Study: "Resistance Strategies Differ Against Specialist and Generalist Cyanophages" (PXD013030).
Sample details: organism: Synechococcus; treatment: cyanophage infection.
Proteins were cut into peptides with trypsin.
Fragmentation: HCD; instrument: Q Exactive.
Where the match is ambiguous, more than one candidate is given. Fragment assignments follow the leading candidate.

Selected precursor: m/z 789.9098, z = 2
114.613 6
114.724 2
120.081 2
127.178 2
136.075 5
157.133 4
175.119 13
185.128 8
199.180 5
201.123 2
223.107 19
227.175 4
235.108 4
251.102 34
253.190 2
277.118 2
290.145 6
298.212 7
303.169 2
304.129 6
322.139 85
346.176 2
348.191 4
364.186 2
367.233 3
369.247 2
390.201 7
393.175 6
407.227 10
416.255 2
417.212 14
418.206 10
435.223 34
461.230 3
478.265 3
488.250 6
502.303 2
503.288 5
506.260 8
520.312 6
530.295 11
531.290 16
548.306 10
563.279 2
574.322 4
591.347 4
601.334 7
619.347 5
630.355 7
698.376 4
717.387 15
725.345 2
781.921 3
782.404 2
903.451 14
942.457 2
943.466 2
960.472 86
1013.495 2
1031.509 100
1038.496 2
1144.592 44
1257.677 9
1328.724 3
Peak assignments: 136.075 immonium Y | 157.133 internal-AL-CO | 175.119 y1 | 185.128 internal-AL | 199.180 internal-LL-CO | 223.107 a2 | 227.175 internal-LL | 235.108 internal-YA | 251.102 b2 | 290.145 y2 | 298.212 internal-ALL | 304.129 b3-H2O | 322.139 b3 | 348.191 internal-YAL | 369.247 internal-ALLA | 407.227 a4 | 417.212 b4-H2O | 418.206 y3 | 435.223 b4 | 520.312 a5 | 530.295 b5-H2O | 531.290 y4 | 548.306 b5 | 591.347 a6 | 601.334 b6-H2O | 619.347 b6 | 630.355 y5 | 717.387 y6 | 903.451 y8 | 942.457 y9-H2O | 943.466 y9-H2O isotope | 960.472 y9 | 1013.495 y10-H2O | 1031.509 y10 | 1144.592 y11 | 1257.677 y12 | 1328.724 y13
Possible peptides:
1. SYALLAGDASVLQDR | 99%
PTMs: none; Formula: C68H111N19O24; Precursor mass error: +0.1 ppm; Backbone bonds with an ion: 12 of 14; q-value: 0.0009; Termini: one end was not made by the enzyme